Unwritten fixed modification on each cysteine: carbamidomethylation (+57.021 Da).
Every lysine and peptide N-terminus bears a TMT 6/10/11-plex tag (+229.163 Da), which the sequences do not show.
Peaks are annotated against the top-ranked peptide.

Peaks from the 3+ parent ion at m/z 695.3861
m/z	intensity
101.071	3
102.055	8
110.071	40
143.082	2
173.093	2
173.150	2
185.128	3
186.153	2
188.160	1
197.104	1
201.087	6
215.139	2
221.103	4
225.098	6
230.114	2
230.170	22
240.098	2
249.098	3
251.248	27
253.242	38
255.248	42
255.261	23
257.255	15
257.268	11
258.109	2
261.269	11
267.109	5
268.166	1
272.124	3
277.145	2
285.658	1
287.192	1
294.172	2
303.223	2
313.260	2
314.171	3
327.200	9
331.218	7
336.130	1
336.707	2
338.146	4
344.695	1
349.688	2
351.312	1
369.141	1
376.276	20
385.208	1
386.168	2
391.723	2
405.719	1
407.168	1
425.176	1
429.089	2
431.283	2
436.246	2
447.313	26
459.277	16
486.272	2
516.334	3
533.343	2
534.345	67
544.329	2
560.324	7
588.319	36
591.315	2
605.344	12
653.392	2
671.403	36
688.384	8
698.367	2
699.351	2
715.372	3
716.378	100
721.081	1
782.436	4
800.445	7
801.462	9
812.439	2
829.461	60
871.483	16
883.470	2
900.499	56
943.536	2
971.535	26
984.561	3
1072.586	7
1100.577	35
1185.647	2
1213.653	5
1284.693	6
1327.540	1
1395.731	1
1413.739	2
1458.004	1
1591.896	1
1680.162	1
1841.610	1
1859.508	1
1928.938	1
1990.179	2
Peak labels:
mz,ion
101.071,imm(Q)
102.055,imm(E)
110.071,imm(H)
143.082,internal AA
173.093,internal AE-CO
185.128,internal LA
197.104,internal HS-CO
201.087,internal AE
225.098,internal HS
230.114,internal QE-CO
230.170,tag ion
240.098,internal QE-H2O
249.098,internal EH-H2O
258.109,internal QE
267.109,internal EH
272.124,internal AAE
303.223,a1
314.171,internal AEL
327.200,y4-H2O++
331.218,b1
338.146,internal AEH
376.276,y1
385.208,internal LAAE
386.168,internal QEQ
391.723,y5-H2O++
425.176,internal AEHS
431.283,a2
436.246,y6++
447.313,y2
459.277,b2
516.334,y3-H2O
534.345,y3
560.324,a3
588.319,b3
653.392,y4-H2O
671.403,y4
688.384,a4
698.367,b4-H2O
699.351,b4-NH3
716.378,b4
782.436,y5-H2O
800.445,y5
801.462,a5
812.439,b5-NH3
829.461,b5
871.483,y6
883.470,b6-NH3
900.499,b6
943.536,a7
971.535,b7
984.561,y7
1072.586,a8
1100.577,b8
1213.653,b9
1284.693,b10
1395.731,b11-H2O
1413.739,b11
What it could be:
  TQEQLAAELAEHSAK (99%)
PTMs: only the fixed ones | Monoisotopic mass: 2083.1315 Da | Mass error: +2.4 ppm | Explained intensity: 75% | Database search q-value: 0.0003 | Measured neutral mass: 2083.136 Da | Stretches of unproven order: none

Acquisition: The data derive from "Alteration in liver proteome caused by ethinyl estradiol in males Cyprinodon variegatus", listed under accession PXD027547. Species sampled: Cyprinodon variegatus. Conditions of this sample: run type: fraction series; material: liver; sex: male; TMT mix: 5 ethinyl estradiol 100 ng/L pools and 5 solvent control (DMSO) pools; time: 7 days exposure. Digested with trypsin. Instrument for these spectra: LTQ Orbitrap Elite.